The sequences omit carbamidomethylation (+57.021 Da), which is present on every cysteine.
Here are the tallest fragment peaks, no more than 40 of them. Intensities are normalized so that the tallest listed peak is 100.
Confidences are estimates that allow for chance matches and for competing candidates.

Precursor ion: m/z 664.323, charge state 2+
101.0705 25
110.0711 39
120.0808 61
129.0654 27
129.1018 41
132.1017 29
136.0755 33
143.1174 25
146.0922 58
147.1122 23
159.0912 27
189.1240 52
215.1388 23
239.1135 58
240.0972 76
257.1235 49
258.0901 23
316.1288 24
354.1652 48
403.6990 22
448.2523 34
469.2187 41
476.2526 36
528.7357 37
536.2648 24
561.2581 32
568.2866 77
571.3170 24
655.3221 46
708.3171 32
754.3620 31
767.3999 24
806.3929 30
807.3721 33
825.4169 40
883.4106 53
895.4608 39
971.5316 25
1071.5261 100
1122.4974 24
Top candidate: QQPSFHVWEGL 90%
PTMs: none | Elemental formula: C62H86N16O17 | Calculated mass: 1326.6357 Da | Backbone bonds with an ion: 3 of 10 | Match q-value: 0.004 | Observed mass: 1326.631 Da
Interpreted peaks: 1071.5261 [y9]; 568.2866 [internal PSFHV]; 240.0972 [b2-NH3]; 120.0808 [imm F]; 239.1135 [b2-H2O]; 189.1240 [y2]; 257.1235 [b2]; 655.3221 [p-H2O++]; 469.2187 [internal PSFH]; 110.0711 [imm H]; 807.3721 [b7-NH3]; 561.2581 [b9-H2O++]; 708.3171 [b6-NH3]; 754.3620 [internal PSFHVW]; 806.3929 [b7-H2O]; 132.1017 [y1]; 159.0912 [imm W]; 101.0705 [a1]; 1122.4974 [b9-NH3]; 316.1288 [internal WE]; 536.2648 [y9++]; 403.6990 [b7-H2O++]

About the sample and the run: Conditions of this sample: run type: standard; material: synthetic tryptic peptide pool. The instrument in this experiment was Orbitrap Fusion ETD; ions were fragmented by HCD. Material: synthetic peptides.